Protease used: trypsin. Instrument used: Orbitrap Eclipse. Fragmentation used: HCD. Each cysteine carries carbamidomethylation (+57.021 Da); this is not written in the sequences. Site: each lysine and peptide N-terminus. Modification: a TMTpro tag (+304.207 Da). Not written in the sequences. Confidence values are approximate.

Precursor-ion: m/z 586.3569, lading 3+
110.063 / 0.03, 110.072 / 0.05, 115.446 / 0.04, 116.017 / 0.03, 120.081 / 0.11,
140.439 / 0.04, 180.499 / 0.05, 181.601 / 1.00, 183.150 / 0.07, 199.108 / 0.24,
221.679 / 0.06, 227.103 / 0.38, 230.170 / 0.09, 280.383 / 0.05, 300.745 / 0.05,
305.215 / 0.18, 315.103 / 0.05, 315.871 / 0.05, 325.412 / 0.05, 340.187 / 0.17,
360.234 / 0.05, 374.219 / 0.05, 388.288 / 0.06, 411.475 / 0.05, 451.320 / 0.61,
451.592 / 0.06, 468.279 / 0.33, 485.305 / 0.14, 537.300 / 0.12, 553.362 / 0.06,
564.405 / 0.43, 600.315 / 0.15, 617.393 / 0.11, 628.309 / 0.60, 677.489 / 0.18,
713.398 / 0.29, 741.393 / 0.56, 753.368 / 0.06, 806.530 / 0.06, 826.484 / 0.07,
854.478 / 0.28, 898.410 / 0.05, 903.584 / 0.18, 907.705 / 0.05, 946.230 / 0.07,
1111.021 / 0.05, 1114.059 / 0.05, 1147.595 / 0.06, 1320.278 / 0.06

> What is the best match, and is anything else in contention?
YCLLPEILK (99%)

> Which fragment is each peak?
mz,ion
451.320,y1 +K
564.405,y2 +L
677.489,y3 +I
806.530,y4 +E
903.584,y5 +P
468.279,b1 +Y
628.309,b2 +C
741.393,b3 +L
854.478,b4 +L
600.315,a2
713.398,a3
826.484,a4
199.108,internal-PE-CO
227.103,internal-PE
340.187,internal-LPE
305.215,tag ion

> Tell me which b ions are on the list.
b1, b2, b3 and b4.

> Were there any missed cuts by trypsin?
No.

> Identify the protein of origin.
Phytanoyl-CoA dioxygenase, peroxisomal (Phyh, O35386), residues 133 to 141.

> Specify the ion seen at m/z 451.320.
m/z 451.320 is assigned as y1, that is, the last residue (K), charge 1+.